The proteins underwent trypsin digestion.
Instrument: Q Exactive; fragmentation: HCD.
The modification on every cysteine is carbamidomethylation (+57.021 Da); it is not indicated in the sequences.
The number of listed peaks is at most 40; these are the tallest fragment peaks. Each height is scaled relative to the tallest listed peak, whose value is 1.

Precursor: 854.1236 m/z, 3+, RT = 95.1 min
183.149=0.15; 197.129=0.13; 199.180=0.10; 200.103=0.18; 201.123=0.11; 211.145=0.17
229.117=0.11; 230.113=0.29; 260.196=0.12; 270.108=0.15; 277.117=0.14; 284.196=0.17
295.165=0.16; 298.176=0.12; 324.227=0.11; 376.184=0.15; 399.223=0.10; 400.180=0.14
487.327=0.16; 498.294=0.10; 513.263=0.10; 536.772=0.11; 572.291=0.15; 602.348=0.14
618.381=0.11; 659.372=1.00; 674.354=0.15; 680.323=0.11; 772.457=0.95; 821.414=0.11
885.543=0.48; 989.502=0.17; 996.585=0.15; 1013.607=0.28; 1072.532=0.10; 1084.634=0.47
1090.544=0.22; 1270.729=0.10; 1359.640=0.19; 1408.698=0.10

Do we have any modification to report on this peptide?
No modification to report.

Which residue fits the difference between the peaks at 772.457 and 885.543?
Delta = 113.086; match: leucine or isoleucine (L/I) (residue mass 113.084).

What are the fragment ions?
260.196 = y2 +LK, 487.327 = y4 +NL, 602.348 = y5 +D, 659.372 = y6 +G, 772.457 = y7 +I, 885.543 = y8 +L, 1013.607 = y9 +Q, 1084.634 = y10 +A, 1270.729 = y12 +SV, 284.196 = b3 +GLI, 399.223 = b4 +D, 674.354 = b6 +QF, 989.502 = b9 +TDV, 1090.544 = b10 +T, 996.585 = y9-17, 498.294 = y9-18^2, 1072.532 = b10-18, 1359.640 = b13-18, 200.103 = internal AQ, 201.123 = internal VT, 229.117 = internal ID, 400.180 = internal IGDN

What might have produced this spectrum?
GLIDQFTDVTAESVAQLIGDNLLK
Match probability: 99%

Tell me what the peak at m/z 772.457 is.
m/z 772.457 is due to y7, that is, the last 7 residues (IGDNLLK), charge 1+.

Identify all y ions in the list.
y2, y4, y5, y6, y7, y8, y9, y10 and y12.

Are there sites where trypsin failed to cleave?
No missed sites.

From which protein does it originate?
Nuclear pore protein (PSYICH_LOCUS10966, A0A9P0D7K7), residues 588 to 611.